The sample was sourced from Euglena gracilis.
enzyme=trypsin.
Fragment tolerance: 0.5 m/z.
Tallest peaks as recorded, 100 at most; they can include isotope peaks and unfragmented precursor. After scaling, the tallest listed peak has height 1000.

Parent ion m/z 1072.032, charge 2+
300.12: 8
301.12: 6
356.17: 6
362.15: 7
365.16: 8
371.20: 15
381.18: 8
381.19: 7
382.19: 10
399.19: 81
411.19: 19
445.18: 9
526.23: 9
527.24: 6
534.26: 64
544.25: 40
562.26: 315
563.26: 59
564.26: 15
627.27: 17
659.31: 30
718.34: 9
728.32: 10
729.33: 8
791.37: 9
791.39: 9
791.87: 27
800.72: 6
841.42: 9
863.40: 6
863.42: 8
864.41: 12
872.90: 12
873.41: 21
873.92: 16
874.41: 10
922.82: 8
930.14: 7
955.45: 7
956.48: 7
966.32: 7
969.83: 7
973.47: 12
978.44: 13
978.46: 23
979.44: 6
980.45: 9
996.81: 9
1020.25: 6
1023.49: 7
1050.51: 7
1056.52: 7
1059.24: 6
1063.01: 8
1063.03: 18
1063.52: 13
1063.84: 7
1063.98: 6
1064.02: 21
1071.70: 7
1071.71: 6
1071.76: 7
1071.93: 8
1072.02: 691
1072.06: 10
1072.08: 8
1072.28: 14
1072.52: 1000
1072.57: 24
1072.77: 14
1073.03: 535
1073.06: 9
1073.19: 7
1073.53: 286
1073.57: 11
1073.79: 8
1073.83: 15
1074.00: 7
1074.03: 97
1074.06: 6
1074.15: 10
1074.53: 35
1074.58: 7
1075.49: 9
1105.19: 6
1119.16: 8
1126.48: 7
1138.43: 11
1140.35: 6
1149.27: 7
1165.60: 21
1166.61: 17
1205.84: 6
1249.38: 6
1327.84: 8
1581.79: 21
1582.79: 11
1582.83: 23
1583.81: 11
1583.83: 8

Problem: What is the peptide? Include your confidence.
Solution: {"PTTVYPGFDPLNLTTDYTK": "secure"}

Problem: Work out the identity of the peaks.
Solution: b3 (300.12), a4 (371.20), b4-H2O (381.18), b4 (399.19), y3 (411.19), y4 (526.23), a5 (534.26), b5-H2O (544.25), b5 (562.26), b5 isotope (563.26), y5 (627.27), b6 (659.31), y6 (728.32), y14++ (791.87), y7 (841.42), b8 (863.42), y15++ (872.90), y8 (955.45), b9 (978.46), b9 isotope (979.44), y18++ (1023.49), y9-H2O (1050.51), b10 (1075.49), y10 (1165.60), y10 isotope (1166.61), y14 (1581.79), y14 isotope (1582.79)

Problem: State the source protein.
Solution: Chloroplast light-harvesting complex I protein (Lhca4, A8HPC1), residues 194 to 212.

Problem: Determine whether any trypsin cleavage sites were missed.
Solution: Missed sites: 0.

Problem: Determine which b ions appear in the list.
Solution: b3, b4, b5, b6, b8, b9 and b10.

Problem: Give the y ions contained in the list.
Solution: y3, y4, y5, y6, y7, y8, y10, y14, y15 and y18.